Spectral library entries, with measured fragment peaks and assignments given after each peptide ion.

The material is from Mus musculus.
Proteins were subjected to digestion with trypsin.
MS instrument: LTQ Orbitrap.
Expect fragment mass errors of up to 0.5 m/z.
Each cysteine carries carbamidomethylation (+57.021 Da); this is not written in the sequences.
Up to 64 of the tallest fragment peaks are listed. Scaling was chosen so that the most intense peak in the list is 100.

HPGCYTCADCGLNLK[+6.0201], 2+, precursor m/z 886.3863
877.5,100 <parent-H2O 2+>
876.8,43
817.9,41 <y14 2+>
1537.7,34 <y13>
867.5,33
868.5,32
813.5,30
710.5,12 <y6>
814.5,12
1044.5,11 <b9-H2O>
871.2,10
849.7,9
741.6,8
843.6,7
1480.8,7 <y12>
842.5,7
795.5,7
869.6,7
816.8,6
1536.9,6
801.4,6
1062.5,5 <b9>
850.7,5
742.5,5
841.4,5
1535.7,5
686.5,4
274.1,4 <b3-H2O>
796.6,4
810.3,4
740.9,3 <y12 2+>
840.7,3
858.7,3
825.6,3 <y7>
878.1,2
874.6,2
709.6,2
1480.2,2
831.8,2
777.6,2
669.5,2
872.3,2
1157.6,2
873.5,2
851.8,2
863.9,2
827.8,2
855.2,2
856.1,1
1374.4,1
778.5,1
723.6,1
693.4,1
513.3,1
910.8,1
804.8,1
550.4,1
818.7,1
1320.7,1
1047.6,1
1056.2,1
929.3,1
745.0,1
861.6,1
Match confidence: confident, 99%